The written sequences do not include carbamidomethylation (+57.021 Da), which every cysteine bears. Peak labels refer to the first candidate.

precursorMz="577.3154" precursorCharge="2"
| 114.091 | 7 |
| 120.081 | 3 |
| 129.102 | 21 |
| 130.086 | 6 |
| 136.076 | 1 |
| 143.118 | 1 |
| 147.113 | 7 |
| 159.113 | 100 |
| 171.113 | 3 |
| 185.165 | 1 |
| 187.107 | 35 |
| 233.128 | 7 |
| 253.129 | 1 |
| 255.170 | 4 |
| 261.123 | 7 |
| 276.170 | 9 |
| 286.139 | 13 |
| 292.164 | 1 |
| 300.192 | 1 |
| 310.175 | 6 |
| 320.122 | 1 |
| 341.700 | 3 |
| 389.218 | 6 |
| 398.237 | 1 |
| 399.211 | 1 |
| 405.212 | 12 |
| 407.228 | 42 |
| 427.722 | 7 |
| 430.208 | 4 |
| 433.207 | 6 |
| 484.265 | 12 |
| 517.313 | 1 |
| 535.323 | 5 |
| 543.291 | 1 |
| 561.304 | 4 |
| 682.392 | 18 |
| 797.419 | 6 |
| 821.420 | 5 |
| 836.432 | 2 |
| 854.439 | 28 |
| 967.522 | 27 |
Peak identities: 120.081 (imm F), 129.102 (y1-H2O), 130.086 (y1-NH3), 136.076 (imm Y), 143.118 (LG-CO internal), 147.113 (y1), 159.113 (a2), 171.113 (LG internal), 187.107 (b2), 233.128 (PY-CO internal), 261.123 (PY internal), 276.170 (FK internal), 286.139 (LGD internal), 292.164 (y2-H2O), 300.192 (b3), 310.175 (y2), 320.122 (GDF internal), 341.700 (y5++), 389.218 (y3-H2O), 399.211 (y6++), 407.228 (y3), 427.722 (y7++), 433.207 (LGDF internal), 484.265 (y8++), 517.313 (y4-H2O), 535.323 (y4), 682.392 (y5), 797.419 (y6), 836.432 (y7-H2O), 854.439 (y7), 967.522 (y8)
Candidates, best first:
* SVLGDFKPYK (prob. 99%)
Elemental formula: C55H84N12O15; Monoisotopic mass: 1152.6179 Da; Intensity explained: 91%; Protein: Glycine N-methyltransferase (GNMT, Q14749); Residues: 268-277; Measured neutral mass: 1152.616 Da; Stretches of unproven order: S1-V2

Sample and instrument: Sample origin: Homo sapiens. Precursor fragmentation: HCD.